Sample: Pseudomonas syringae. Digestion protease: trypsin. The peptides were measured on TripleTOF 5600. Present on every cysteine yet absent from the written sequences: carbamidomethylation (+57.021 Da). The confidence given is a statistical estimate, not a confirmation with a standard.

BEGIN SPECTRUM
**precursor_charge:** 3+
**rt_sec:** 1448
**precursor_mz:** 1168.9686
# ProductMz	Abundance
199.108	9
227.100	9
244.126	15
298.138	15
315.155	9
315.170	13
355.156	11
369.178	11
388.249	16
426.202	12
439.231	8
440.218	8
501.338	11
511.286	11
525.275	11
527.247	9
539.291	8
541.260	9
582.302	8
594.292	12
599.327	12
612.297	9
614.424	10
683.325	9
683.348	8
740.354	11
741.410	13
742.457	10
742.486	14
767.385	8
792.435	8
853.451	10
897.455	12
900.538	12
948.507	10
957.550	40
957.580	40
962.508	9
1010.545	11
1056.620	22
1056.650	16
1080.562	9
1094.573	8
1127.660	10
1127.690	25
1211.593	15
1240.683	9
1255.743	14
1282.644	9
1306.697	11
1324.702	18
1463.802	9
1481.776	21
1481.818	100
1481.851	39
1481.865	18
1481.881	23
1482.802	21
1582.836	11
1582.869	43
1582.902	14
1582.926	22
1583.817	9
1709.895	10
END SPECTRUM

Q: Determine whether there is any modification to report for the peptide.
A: No, none.

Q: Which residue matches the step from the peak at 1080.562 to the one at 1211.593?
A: The interval measures 131.031 and matches methionine (M), residue mass 131.040.

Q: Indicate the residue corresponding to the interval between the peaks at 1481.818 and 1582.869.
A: Peak-to-peak difference 101.051; matches threonine (T), residue mass 101.048.

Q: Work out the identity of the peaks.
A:
y4 388.249
y5 501.338
y6 614.424
y8 742.486
y10 900.538
y11 957.580
y12 1056.650
y13 1127.690
y14 1255.743
y16 1481.818
y16 2+ 741.410
y17 1582.869
y31 2+ 1482.802
b3 244.126
b4 315.170
b6 541.260
b7 612.297
b8 683.325
b9 740.354
b10 853.451
b12 1080.562
b13 1211.593
b14 1324.702
b18 1709.895
y16-H2O 1463.802
y21-NH3 2+ 1010.545
b7-H2O 594.292
b11-H2O 948.507
b14-H2O 1306.697
internal TP 199.108
internal APE 298.138
internal AAPE 369.178

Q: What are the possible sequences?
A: ATAAPEAAGLLNMLGSQLNVTPEQAVGGTGALLGLAK, firm, 99%

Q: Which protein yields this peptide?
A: DUF2780 domain-containing protein (YA0595_08855, A0AAW4DUJ0), residues 42 to 78.

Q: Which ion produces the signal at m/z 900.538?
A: The peak at m/z 900.538 comes from y10, that is, the last 10 residues (GTGALLGLAK), charge 1+.

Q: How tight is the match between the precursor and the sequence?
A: Compared with the calculated m/z (1168.9625), the error amounts to +5.2 ppm.

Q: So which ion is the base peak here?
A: The signal at m/z 1481.818 is annotated y16: the last 16 residues (PEQAVGGTGALLGLAK), charge 1+.